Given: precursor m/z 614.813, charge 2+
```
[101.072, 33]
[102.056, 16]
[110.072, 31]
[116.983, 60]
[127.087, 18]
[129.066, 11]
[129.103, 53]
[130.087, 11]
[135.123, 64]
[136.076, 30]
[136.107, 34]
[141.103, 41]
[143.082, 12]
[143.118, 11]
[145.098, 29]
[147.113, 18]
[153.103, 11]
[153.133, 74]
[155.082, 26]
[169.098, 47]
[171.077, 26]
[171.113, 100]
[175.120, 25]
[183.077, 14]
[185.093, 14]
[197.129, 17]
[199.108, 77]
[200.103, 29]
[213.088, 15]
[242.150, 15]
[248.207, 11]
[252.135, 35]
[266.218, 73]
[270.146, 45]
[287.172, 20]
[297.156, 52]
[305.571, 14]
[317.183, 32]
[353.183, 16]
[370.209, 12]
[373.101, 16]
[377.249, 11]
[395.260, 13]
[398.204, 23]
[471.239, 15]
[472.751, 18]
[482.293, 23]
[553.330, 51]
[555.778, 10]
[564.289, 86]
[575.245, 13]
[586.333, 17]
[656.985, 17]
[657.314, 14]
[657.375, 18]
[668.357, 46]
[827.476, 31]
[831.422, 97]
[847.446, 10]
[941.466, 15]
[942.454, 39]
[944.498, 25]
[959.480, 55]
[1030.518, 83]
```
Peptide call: TPAQYDASELK(+6.02) [99%]
PTMs: a heavy SILAC label on K11
Formula: C47[13C]6H83N13O20
Theoretical neutral mass: 1227.6079 Da
Matched intensity: 68%
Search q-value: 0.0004
From protein: Annexin A2 (Anxa2, P07356)
Neutral mass: 1227.611 Da
Order taken from the database: none
Annotation:
m/z 101.07: imm(Q)
m/z 102.06: imm(E)
m/z 135.12: y1-18
m/z 136.08: imm(Y)
m/z 136.11: y1-17
m/z 141.10: PA-28 internal
m/z 153.13: y1
m/z 169.10: PA internal
m/z 171.11: a2
m/z 199.11: b2
m/z 200.10: AQ internal
m/z 242.15: a3
m/z 248.21: y2-18
m/z 252.14: b3-18
m/z 266.22: y2
m/z 270.15: b3
m/z 297.16: PAQ internal
m/z 370.21: a4
m/z 377.25: y3-18
m/z 395.26: y3
m/z 398.20: b4
m/z 471.24: y8-18(2+)
m/z 482.29: y4
m/z 553.33: y5
m/z 555.78: y10-17(2+)
m/z 564.29: y10(2+)
m/z 575.25: PAQYD internal
m/z 668.36: y6
m/z 831.42: y7
m/z 941.47: y8-18
m/z 942.45: y8-17
m/z 959.48: y8
m/z 1030.52: y9

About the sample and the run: Source species: Mus musculus. Bone/cartilage: DTT/IAA, 4 M GuHCl, trypsin; plasma and cryomilled skin: urea/SDS extraction, methanol/chloroform precipitation, trypsin; C18 SPE. Nano-LC (50 cm EASY-Spray, 60 min gradient) on Orbitrap Fusion Lumos or Q Exactive HF. Sample conditions: treatment: pulsed SILAC heavy lysine diet. The sample was digested using trypsin. Fragmentation by HCD.